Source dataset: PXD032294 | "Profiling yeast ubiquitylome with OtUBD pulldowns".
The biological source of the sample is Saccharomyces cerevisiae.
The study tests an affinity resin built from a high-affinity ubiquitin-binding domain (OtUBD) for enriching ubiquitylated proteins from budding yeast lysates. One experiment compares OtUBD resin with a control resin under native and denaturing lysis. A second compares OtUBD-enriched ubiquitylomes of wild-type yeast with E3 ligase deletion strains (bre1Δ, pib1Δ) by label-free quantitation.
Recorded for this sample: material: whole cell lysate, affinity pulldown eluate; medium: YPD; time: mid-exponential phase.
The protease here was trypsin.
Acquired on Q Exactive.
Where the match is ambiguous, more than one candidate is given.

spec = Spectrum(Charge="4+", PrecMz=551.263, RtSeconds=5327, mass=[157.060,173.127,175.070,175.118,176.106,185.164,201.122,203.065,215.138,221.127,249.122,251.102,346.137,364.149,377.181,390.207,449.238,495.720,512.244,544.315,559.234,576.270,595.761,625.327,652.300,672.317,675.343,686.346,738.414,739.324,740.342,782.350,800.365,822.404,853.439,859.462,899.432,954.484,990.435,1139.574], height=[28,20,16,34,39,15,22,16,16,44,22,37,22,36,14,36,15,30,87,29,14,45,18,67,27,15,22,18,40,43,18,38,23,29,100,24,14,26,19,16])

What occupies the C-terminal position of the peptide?
R = arginine.

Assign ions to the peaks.
y1 +R at 175.118 | y4 +GSA at 390.207 | y6 +GE at 576.270 | y9 +HNY at 990.435 | y9²⁺ at 495.720 | y11²⁺ +AE at 595.761 | y12²⁺ +I at 652.300 | b2 +SD at 203.065 | b7 at 800.365 | b8 +V at 899.432 | b7-H2O at 782.350 | a2 at 175.070

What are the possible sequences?
* SDGRPWTVIAEHNYGEGSAR: 0.99

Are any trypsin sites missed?
Count: 0.